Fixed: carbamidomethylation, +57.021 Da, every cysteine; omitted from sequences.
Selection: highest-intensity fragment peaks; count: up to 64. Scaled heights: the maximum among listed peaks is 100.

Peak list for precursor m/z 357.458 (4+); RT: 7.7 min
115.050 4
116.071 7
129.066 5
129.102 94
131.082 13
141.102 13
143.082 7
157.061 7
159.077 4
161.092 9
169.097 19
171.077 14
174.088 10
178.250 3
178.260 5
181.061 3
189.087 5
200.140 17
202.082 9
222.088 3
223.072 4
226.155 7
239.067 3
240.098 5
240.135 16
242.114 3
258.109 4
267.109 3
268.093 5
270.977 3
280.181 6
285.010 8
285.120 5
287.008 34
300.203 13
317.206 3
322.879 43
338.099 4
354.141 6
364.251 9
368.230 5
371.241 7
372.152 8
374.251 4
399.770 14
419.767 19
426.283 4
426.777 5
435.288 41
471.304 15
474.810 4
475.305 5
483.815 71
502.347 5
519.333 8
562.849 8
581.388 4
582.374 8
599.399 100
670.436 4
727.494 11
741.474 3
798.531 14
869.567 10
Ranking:
  NSTSAPAAKPKRAK, 0.99
Molecular formula: C60H107N21O19; Monoisotopic mass: 1425.8052 Da; Backbone bonds with an ion: 10 of 13; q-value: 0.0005; Species: Homo sapiens; Residues whose order the peaks leave open: N1-S2, R12-K14
Peaks accounted for:
mz,ion
129.102,y1-H2O+
131.082,int SA-CO
141.102,int AP-CO
143.082,int AA
159.077,int SA
161.092,int ST-CO
169.097,int AP
171.077,int ST-H2O
174.088,a2+
189.087,int ST
200.140,y2-H2O+
202.082,b2+
226.155,int KP
240.135,int APA
285.120,b3-H2O+
300.203,y5++
322.879,y9+++
364.251,y6++
368.230,int PAAK
372.152,b4-H2O+
374.251,y3+
399.770,y7++
426.777,y8-NH3++
435.288,y8++
475.305,y9-NH3++
483.815,y9++
502.347,y4+
519.333,y10++
562.849,y11++
582.374,y5-NH3+
599.399,y5+
727.494,y6+
798.531,y7+
869.567,y8+

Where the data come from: Biological source: Homo sapiens. Recorded for this sample: material: cell lysate affinity pull-down; extract: anti-HA pull-down. Cleavage enzyme: Glu-C. Instrument = Orbitrap Fusion Lumos; fragmentation = HCD.